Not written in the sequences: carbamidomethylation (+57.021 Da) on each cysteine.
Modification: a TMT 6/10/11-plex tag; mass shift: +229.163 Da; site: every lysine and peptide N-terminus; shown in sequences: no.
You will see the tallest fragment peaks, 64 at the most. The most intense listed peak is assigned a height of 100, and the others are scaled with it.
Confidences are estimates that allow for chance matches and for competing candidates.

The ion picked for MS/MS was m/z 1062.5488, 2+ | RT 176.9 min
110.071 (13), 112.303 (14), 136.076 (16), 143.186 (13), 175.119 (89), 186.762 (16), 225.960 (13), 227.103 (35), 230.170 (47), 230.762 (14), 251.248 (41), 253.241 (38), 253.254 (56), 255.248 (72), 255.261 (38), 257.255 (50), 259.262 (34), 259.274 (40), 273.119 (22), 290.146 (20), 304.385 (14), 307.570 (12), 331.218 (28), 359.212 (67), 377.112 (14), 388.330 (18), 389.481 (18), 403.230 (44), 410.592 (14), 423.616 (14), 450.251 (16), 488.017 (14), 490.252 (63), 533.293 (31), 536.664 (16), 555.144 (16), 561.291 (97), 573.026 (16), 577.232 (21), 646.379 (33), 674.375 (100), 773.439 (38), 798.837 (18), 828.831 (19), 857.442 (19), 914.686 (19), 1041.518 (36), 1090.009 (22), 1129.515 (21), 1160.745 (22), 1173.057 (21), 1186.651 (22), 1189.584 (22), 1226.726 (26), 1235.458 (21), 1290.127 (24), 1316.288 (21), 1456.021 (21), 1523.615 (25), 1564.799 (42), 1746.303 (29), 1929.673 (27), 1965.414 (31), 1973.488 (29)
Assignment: EMALVYFPSPEIDIDR
Reliability: 0.99
Other contenders: none close
Mods: only the fixed ones
Elemental formula: C94[13C]4H151N20[15N]O29S
Theoretical neutral mass: 2123.0812 Da
Error: +0.9 ppm
Matched intensity: 39%
Bond coverage: 10 of 15
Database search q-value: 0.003
Taxon: Mytilus galloprovincialis
Order not fixed by the main ion series: Y6-F7, P8-S9, P10-D13
Peak labels: 136.08 -> immonium Y, 175.12 -> y_1, 230.17 -> cleaved tag, 273.12 -> y_2-NH3, 290.15 -> y_2, 331.22 -> a_1, 359.21 -> b_1, 403.23 -> y_3, 490.25 -> b_2, 533.29 -> a_3, 561.29 -> b_3, 646.38 -> a_4, 674.38 -> b_4, 773.44 -> b_5, 857.44 -> y_7, 1041.52 -> y_9

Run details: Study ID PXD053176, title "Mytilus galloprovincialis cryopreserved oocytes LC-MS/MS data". The sample was taken from Mytilus galloprovincialis. Recorded for this sample: material: oocytes; multiplexed conditions: seawater control, DMSO 1.5 M, ethylene glycol 1.5 M, each cryoprotectant with flash freezing or monitored slow freezing; fraction: 4. The enzyme used for digestion was trypsin. Instrument for these spectra: LTQ Orbitrap Elite.